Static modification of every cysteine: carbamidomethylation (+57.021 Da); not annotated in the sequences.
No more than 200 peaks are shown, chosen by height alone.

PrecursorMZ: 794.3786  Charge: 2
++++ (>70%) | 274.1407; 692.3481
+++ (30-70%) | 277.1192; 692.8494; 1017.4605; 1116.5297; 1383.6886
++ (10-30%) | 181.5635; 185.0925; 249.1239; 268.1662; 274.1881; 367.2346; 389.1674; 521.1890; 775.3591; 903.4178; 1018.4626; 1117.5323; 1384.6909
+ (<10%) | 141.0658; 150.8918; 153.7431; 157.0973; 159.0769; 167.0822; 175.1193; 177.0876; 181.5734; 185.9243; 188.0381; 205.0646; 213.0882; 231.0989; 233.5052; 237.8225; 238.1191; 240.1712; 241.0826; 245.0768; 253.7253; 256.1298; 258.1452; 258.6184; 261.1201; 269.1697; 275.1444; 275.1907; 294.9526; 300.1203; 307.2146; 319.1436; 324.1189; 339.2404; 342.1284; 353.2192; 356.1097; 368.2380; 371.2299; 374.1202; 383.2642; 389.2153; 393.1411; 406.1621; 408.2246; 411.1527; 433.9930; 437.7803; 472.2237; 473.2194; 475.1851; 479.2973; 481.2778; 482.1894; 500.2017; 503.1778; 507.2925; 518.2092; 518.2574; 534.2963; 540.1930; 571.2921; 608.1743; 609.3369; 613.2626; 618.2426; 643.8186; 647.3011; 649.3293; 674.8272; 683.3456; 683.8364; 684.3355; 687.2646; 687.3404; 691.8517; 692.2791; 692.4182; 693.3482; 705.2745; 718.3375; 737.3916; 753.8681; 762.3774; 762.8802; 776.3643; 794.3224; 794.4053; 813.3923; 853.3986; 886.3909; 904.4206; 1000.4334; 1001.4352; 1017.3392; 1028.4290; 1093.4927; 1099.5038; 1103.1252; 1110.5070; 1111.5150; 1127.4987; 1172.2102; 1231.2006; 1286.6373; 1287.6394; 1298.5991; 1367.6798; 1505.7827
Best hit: GM[Oxidation]PK[Acetyl]VNQGAEEDVR
Probability: 0.99
Also possible: none
Molecular formula: C64H106N20O25S; Calculated monoisotopic mass: 1586.7359 Da; Error: +4.3 ppm; Matched intensity: 59%; Bond coverage: 12 of 13; Source protein: Phospho-2-dehydro-3-deoxyheptonate aldolase, tyrosine-inhibited (ARO4, P32449); Protein positions: 11-24; Taxon: Saccharomyces cerevisiae; Measured neutral mass: 1586.743 Da; Order not fixed by the main ion series: G1-M2
Peak assignments: [(141.0658, "b2-CH4SO+"), (175.1193, "y1+"), (205.0646, "b2+"), (238.1191, "b3-CH4SO+"), (240.1712, "int PK[Acetyl]-CO"), (245.0768, "int ED"), (268.1662, "int PK[Acetyl]"), (269.1697, "int PK[Acetyl] isotope"), (274.1881, "y2+"), (275.1907, "y2+ isotope"), (356.1097, "int EED-H2O"), (367.2346, "int PK[Acetyl]V"), (368.2380, "int PK[Acetyl]V isotope"), (374.1202, "int EED"), (389.2153, "y3+"), (408.2246, "b4-CH4SO+"), (472.2237, "b4+"), (481.2778, "int PK[Acetyl]VN"), (507.2925, "b5-CH4SO+"), (518.2574, "y4+"), (571.2921, "b5+"), (609.3369, "int PK[Acetyl]VNQ"), (643.8186, "y11++"), (647.3011, "y5+"), (683.3456, "y12-H2O++"), (683.8364, "y12-NH3++"), (684.3355, "y12-NH3++ isotope"), (692.3481, "y12++"), (692.8494, "y12++ isotope"), (693.3482, "y12++ 2nd isotope"), (718.3375, "y6+"), (762.3774, "precursor-CH4SO++"), (762.8802, "precursor-CH4SO++ isotope"), (775.3591, "y7+"), (776.3643, "y7+ isotope"), (813.3923, "b7+"), (886.3909, "y8-NH3+"), (903.4178, "y8+"), (904.4206, "y8+ isotope"), (1000.4334, "y9-NH3+"), (1001.4352, "y9-NH3+ isotope"), (1017.4605, "y9+"), (1018.4626, "y9+ isotope"), (1099.5038, "y10-NH3+"), (1116.5297, "y10+"), (1117.5323, "y10+ isotope"), (1286.6373, "y11+"), (1287.6394, "y11+ isotope"), (1383.6886, "y12+"), (1384.6909, "y12+ isotope")]

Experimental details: Sample from Saccharomyces cerevisiae. Recorded for this sample: material: cells; medium: medium lacking leucine and uracil. The protein sample was treated with trypsin for digestion. Mass spectrometer: Orbitrap Eclipse. Fragmentation method: HCD.